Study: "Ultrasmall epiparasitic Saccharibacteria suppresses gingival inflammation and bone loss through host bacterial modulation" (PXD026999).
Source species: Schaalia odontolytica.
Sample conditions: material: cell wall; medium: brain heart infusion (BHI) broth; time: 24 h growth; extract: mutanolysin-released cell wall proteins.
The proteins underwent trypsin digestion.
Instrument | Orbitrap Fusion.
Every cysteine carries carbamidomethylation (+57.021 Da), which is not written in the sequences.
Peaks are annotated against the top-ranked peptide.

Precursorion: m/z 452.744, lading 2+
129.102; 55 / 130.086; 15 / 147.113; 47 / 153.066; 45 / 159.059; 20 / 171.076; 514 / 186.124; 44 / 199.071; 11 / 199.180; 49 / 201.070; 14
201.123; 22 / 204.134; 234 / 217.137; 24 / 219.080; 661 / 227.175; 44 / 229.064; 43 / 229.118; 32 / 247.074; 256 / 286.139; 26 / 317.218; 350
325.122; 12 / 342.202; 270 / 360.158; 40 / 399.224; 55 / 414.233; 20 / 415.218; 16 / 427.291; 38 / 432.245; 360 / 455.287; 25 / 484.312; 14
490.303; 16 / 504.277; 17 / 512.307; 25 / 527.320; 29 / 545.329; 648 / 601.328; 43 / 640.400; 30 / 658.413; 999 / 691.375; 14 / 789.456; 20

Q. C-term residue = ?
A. K = lysine.

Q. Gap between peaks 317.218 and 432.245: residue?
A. The spacing comes out at 115.027. That corresponds to aspartate (D), residue mass 115.027.

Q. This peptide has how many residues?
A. 8 residues in total.

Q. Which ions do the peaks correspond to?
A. y1 +K 147.113; y2 +G 204.134; y3 +L 317.218; y4 +D 432.245; y5 +L 545.329; y6 +L 658.413; y7 +M 789.456; b2 +DM 247.074; b3 +L 360.158; y1-H2O 129.102; y1-NH3 130.086; y2-H2O 186.124; y4-H2O 414.233; y4-NH3 415.218; y5-H2O 527.320; y6-H2O 640.400; b2-H2O 229.064; a2 219.080; int LL-CO 199.180; int LD-CO 201.123; int LL 227.175; int LD 229.118; int DLG 286.139; int LLD 342.202; int LDLG 399.224; int LLDL 455.287

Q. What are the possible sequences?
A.
1. DMLLDLGK, probability 99%

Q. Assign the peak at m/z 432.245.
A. The ion observed at m/z 432.245 is y4. It represents the last 4 residues (DLGK), charge 1+.

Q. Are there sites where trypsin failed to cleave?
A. No missed sites.

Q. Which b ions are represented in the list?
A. b2 and b3.